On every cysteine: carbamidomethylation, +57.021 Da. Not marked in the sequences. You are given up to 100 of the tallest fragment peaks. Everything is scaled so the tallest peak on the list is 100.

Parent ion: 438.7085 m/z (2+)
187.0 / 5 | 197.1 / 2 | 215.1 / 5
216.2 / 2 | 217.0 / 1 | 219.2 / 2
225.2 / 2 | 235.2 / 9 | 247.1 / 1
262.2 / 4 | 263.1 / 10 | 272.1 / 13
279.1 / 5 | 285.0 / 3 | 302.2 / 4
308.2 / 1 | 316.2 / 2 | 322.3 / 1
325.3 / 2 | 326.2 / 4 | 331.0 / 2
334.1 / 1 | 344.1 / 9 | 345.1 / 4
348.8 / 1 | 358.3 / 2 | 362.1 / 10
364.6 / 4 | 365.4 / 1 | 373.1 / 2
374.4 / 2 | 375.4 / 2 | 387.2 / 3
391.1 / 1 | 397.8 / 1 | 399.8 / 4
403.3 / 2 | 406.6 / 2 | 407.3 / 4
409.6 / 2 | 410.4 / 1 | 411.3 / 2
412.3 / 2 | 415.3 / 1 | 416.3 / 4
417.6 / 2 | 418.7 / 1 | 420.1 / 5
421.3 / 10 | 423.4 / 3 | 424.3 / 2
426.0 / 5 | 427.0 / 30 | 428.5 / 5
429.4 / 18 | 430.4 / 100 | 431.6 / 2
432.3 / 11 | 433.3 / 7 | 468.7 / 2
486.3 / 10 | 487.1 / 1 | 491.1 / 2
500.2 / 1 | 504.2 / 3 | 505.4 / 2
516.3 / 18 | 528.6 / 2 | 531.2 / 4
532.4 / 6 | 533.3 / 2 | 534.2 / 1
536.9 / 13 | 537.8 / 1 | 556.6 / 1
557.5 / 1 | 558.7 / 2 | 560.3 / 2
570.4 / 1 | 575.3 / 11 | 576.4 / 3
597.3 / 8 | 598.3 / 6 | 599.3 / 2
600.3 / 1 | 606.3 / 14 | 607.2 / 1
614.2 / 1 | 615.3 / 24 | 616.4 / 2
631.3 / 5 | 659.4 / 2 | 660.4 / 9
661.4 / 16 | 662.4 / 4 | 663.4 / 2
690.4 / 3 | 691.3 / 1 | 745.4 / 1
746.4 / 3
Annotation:
y(2)+	262.2
y(5)+	575.3
y(6)+	690.4
b(2)+	302.2
b(4)+	486.3
b(5)+	615.3
b(5)-H2O+	597.3
y(5)+ isotope	576.4
b(5)+ isotope	616.4
y(6)+ isotope	691.3
Match: WDAIEDK
Confidence: highly likely
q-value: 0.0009 | Protein: Cyanobacterial aminoacyl-tRNA synthetase CAAD domain-containing protein (KP509_30G007200, A0A8T2R1B7) | Stretches of unproven order: A3-I4, D6-K7

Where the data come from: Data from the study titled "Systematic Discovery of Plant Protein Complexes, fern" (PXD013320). Sample species: Ceratopteris richardii. Sample conditions: run type: fraction series; material: frond extract; extract: native extract, size exclusion chromatography. The protease used was trypsin. Which instrument? Orbitrap Fusion. Expect fragment mass errors of up to 0.5 m/z.